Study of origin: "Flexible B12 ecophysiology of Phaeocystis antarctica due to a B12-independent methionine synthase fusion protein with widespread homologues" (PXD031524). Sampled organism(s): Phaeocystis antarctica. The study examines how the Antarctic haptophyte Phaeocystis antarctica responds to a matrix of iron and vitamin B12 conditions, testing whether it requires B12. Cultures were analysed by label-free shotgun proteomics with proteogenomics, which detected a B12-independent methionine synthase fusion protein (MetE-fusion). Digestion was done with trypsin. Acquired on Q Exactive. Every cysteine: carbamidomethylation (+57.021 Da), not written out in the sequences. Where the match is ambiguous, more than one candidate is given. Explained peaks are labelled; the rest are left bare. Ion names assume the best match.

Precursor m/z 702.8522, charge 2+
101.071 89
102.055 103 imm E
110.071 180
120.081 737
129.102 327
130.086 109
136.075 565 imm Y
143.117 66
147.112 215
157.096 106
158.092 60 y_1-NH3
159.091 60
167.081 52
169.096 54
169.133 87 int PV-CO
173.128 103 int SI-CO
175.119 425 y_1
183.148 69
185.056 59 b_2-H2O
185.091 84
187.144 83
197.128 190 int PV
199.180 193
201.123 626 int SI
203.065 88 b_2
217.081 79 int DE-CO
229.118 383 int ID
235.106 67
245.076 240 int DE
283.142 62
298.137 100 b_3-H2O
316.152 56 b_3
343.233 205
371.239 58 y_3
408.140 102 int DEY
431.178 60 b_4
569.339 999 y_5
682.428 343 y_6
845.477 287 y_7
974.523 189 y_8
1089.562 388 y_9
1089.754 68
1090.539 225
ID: DSIDEYIPTPVR [near certain, 99%]
Mods: none
Mass error: -2.4 ppm
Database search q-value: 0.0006
Protein match: Elongation factor Tu (tufA, G9FI86)
Location: 204-215
Organism: Phaeocystis antarctica
Specificity: one end was not made by the enzyme